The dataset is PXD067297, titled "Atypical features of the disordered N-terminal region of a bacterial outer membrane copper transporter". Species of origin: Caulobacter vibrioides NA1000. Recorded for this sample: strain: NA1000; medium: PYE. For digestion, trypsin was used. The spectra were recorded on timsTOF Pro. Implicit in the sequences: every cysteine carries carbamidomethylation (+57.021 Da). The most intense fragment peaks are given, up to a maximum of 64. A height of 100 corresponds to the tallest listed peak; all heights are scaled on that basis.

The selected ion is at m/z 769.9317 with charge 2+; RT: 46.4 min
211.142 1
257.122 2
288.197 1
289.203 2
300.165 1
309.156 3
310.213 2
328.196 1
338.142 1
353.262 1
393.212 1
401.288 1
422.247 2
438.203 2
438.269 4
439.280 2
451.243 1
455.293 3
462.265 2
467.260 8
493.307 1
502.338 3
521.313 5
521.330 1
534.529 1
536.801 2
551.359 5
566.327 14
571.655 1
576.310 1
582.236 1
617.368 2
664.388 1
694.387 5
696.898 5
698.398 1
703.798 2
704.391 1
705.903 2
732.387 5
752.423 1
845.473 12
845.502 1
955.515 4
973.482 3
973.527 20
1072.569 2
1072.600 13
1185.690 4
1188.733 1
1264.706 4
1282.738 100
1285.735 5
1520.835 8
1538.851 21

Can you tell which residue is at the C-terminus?
R = arginine.

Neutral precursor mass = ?
That works out to 1537.849 Da: (m/z − 1.00728) × 2.

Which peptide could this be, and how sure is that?
1. AGQPLVQLDDTLLR (prob. 0.99)

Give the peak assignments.
1282.738: y11
1538.851: precursor
973.527: y8
566.327: b6
1072.600: y9
845.473: y7
467.260: b5
732.387: y6
696.898: y12-H2O²⁺
551.359: int(PLVQL)
694.387: b7
1264.706: y11-H2O
955.515: y8-H2O
438.269: int(QPLV)
1185.690: y10
502.338: y4
705.903: y12²⁺
257.122: b3
310.213: int(PLV)
617.368: y5
536.801: y9²⁺
211.142: int(PL)
401.288: y3

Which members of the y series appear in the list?
y3, y4, y5, y6, y7, y8, y9, y10, y11 and y12.

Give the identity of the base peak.
The signal at m/z 1282.738 is annotated y11: the last 11 residues (PLVQLDDTLLR), charge 1+.

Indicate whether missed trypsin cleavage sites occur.
Missed sites: 0.

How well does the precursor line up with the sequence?
Error +1.6 ppm vs. calculated m/z 769.9305.